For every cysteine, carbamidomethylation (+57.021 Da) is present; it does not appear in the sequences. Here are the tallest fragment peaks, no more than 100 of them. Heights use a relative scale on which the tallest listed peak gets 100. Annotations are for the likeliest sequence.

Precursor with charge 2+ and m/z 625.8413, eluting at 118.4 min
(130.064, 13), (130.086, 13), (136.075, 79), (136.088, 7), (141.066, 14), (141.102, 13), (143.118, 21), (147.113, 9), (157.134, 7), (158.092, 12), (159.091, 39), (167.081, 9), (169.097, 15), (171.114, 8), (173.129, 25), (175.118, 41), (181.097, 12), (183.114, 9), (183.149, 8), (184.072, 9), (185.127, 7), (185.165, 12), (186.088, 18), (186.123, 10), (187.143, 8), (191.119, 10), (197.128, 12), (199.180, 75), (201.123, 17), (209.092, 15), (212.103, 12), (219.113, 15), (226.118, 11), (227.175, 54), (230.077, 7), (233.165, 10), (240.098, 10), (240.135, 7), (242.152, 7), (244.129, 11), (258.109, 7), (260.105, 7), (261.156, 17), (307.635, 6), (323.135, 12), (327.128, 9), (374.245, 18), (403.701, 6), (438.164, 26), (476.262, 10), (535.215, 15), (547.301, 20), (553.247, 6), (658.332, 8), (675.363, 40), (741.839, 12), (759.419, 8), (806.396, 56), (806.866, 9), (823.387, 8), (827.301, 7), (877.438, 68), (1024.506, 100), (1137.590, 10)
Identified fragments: 1024.51 y9 | 199.18 a2 | 877.44 y8 | 806.40 y7 | 227.18 b2 | 175.12 y1 | 675.36 y6 | 143.12 GL-CO internal | 547.30 y5 | 374.25 b3 | 219.11 FA internal | 158.09 y1-NH3 | 1137.59 y10 | 191.12 FA-CO internal | 476.26 y4 | 171.11 GL internal | 658.33 y6-NH3 | 260.11 MQ internal | 403.70 y7^2
Possible peptides:
#1 ILFAMQAMGLR, confident, 99%
Formula: C56H95N15O13S2 | Calculated mass: 1249.6675 Da | Mass error: +0.4 ppm | Explained intensity: 49% | Bonds covered: 8 of 10 | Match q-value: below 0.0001 | Observed mass: 1249.668 Da | Residues the ladder does not order: M8-L10

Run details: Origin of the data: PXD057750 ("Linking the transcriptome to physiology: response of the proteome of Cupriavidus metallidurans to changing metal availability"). Sample species: Cupriavidus metallidurans CH34. Recorded for this sample: medium: Tris-buffered mineral salt medium with sodium gluconate. For digestion, trypsin was used. The instrument was Orbitrap Exploris 480, and the fragmentation method was HCD.